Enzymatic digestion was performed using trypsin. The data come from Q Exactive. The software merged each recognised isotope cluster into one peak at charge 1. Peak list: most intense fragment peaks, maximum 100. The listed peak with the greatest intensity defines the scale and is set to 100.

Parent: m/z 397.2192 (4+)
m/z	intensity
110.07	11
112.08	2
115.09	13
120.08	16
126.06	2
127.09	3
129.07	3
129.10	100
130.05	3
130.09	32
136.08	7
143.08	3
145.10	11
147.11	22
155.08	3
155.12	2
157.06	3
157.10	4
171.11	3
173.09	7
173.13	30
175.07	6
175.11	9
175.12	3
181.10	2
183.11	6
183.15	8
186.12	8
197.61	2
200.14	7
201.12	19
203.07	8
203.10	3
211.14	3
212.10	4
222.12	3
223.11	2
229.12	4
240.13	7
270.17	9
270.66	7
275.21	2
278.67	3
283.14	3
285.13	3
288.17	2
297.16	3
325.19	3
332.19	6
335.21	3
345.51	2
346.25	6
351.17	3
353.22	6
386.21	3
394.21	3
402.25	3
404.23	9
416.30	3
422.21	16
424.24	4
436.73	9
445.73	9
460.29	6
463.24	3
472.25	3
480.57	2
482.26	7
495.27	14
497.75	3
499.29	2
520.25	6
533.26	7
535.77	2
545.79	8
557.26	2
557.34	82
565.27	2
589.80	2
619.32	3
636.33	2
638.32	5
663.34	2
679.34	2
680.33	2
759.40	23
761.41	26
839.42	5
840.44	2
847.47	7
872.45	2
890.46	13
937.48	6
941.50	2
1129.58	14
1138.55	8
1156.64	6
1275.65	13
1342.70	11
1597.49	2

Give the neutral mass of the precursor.
First m/z − 1.00728, then × 4: 1584.848 Da.

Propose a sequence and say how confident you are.
QKLEQSLSDPNAKK
Assignment confidence: very strong, 99%
Not ruled out: none close

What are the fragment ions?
{"y1": 147.11, "y2": 275.21, "y3": 346.25, "y4": 460.29, "y5": 557.34, "y7": 759.40, "b4": 499.29, "y1-H2O": 129.10, "y1-NH3": 130.09, "y5-NH3++": 270.66, "y9-H2O": 941.50, "b2-NH3": 240.13, "b3-NH3": 353.22, "b4-NH3": 482.26, "internal-PNA": 283.14}